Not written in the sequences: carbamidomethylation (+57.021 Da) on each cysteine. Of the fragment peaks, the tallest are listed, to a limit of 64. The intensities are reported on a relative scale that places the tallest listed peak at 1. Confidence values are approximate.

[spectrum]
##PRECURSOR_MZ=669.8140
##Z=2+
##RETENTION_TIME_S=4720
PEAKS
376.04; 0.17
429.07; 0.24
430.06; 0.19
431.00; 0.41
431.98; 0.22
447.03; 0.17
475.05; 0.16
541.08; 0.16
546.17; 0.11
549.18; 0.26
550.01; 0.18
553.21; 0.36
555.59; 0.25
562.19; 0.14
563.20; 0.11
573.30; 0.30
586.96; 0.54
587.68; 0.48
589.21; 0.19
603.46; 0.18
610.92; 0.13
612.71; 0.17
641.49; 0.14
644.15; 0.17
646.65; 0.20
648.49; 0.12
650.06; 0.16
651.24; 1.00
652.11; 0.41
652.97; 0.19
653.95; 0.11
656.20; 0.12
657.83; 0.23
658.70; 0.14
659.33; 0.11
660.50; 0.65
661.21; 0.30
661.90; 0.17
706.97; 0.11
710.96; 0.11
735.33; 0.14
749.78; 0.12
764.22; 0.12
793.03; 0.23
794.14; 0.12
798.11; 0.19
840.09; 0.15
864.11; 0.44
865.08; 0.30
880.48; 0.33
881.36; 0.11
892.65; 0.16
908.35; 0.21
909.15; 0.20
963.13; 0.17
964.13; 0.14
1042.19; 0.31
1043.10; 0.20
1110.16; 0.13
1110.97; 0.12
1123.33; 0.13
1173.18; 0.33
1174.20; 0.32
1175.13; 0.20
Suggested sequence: LDFVADHPFMF
Match confidence: moderate, 70%
Other possibilities: IDFVADHPFMF - very weak, 25%
Measured neutral mass: 1337.613 Da
Fragment assignments for the first candidate: y(4) at 541.08, y(6) at 793.03, y(7) at 864.11, y(8) at 963.13, y(9) at 1110.16, y(9)^2 at 555.59, b(3) at 376.04, b(4) at 475.05, b(5) at 546.17, b(7) at 798.11, b(9) at 1042.19, b(10) at 1173.18, b(10)^2 at 586.96, a(4) at 447.03, prec-H2O^2 at 660.50, y(6)+i at 794.14, y(7)+i at 865.08, b(9)+i at 1043.10

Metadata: Digested with trypsin. Ion dissociation was performed by CID. Fragment m/z values are accurate only to about 0.5.